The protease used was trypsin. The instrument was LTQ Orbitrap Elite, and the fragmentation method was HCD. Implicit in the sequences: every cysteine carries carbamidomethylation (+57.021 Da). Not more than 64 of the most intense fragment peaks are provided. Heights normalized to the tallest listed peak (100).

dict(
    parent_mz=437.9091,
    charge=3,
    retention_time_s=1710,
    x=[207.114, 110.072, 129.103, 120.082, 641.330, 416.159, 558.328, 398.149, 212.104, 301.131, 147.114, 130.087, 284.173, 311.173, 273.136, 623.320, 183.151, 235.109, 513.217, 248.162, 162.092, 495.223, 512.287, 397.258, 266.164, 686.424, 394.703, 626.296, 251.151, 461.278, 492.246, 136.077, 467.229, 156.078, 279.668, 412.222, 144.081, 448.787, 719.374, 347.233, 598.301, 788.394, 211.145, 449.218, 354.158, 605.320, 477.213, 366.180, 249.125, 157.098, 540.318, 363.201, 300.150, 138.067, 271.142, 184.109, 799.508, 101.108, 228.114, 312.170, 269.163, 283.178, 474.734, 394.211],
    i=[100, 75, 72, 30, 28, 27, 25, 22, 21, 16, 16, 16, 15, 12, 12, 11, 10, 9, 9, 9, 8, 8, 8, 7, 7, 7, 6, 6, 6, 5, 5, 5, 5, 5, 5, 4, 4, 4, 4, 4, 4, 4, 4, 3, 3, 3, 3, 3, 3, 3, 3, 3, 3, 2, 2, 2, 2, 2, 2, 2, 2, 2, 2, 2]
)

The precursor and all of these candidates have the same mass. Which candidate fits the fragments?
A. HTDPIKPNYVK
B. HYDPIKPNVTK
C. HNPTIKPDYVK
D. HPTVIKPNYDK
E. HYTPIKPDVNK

HYDPIKPNVTK, choice B. Matched fragment ions of the b and y series: 1 for A, 13 for B, 1 for C, 1 for D and 2 for E.

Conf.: 0.99
Peaks accounted for: 101.11 Imm-K | 110.07 Imm-H | 129.10 y(1)-H2O | 130.09 y(1)-NH3 | 136.08 Imm-Y | 147.11 y(1) | 248.16 y(2) | 273.14 a(2) | 279.67 y(5)++ | 301.13 b(2) | 311.17 internal PNV | 347.23 y(3) | 398.15 b(3)-H2O | 412.22 internal PNVT | 416.16 b(3) | 448.79 y(8)++ | 461.28 y(4) | 474.73 b(8)-NH3++ | 513.22 b(4) | 540.32 y(5)-H2O | 558.33 y(5) | 598.30 a(5) | 626.30 b(5) | 686.42 y(6) | 799.51 y(7)